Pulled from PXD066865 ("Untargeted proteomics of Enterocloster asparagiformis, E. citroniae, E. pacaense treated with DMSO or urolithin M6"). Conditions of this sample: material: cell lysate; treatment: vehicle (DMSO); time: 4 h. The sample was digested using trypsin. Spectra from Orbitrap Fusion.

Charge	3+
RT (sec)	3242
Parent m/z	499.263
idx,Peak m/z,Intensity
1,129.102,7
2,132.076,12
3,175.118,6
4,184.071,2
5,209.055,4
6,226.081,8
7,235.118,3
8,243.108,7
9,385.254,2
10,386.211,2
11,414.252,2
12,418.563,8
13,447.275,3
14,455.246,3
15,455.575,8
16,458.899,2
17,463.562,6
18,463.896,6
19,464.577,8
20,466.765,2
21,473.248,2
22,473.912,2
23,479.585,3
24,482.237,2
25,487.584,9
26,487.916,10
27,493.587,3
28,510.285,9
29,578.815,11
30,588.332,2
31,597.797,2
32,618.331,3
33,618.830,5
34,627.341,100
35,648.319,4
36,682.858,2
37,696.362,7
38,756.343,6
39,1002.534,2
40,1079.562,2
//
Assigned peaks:
- y(10)++, 627.341
- y(9)++, 578.815
- y(8)++, 510.285
- b(2)-NH3, 226.081
- y(10)+++, 418.563
- b(2), 243.108
- y(1), 175.118
- PHSYRD internal, 756.343
- y(10)-NH3++, 618.830
- y(10)-H2O++, 618.331
- PH internal, 235.118
- prec-NH3+++, 493.587
- y(3), 385.254
- y(11)-NH3++, 682.858
- y(9)+++, 386.211
- y(8)-NH3, 1002.534
- y(7)++, 466.765
Best hit: NQPHSYRDLPLR (0.99)
PTMs: none
Elemental formula: C65H102N22O19
Monoisotopic mass: 1494.7692 Da
Matched intensity: 63%
Bond coverage: 6 of 11
Neutral mass: 1494.767 Da
Order not fixed by the main ion series: N1-Q2, Y6-L9, P10-L11